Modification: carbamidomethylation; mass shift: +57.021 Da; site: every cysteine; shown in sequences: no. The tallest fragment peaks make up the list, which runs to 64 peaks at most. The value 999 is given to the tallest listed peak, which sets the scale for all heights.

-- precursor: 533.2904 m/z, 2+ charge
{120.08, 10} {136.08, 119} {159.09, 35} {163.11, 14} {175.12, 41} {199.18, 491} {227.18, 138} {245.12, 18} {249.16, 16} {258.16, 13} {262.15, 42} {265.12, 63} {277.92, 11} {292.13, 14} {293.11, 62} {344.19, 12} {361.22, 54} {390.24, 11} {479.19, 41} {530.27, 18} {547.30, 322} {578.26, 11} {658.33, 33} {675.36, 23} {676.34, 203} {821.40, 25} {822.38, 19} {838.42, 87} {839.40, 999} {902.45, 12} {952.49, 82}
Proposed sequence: LIYQ[+0.9840]WVSR
Reliability: 99%
Mods: deamidation on Q4
Monoisotopic mass: 1064.5655 Da
Precursor mass error: +0.7 ppm
Intensity explained: 93%
Bonds covered: 7 of 7
Ions assigned: y6+ at 839.40, a2+ at 199.18, y4+ at 547.30, y5+ at 676.34, b2+ at 227.18, Y immonium at 136.08, y7+ at 952.49, int(YQ[+0.9840]-CO) at 265.12, int(YQ[+0.9840]) at 293.11, y3+ at 361.22, y2+ at 262.15, int(YQ[+0.9840]W) at 479.19, y1+ at 175.12, W immonium at 159.09, y5-H2O+ at 658.33, y6-H2O+ at 821.40, y6-NH3+ at 822.38, y4-NH3+ at 530.27, y2-NH3+ at 245.12, y3-NH3+ at 344.19, int(YQ[+0.9840]WV) at 578.26, b3+ at 390.24

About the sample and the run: Organism(s): Homo sapiens. Protease for the digest: trypsin. The technique used to fragment the peptides was HCD.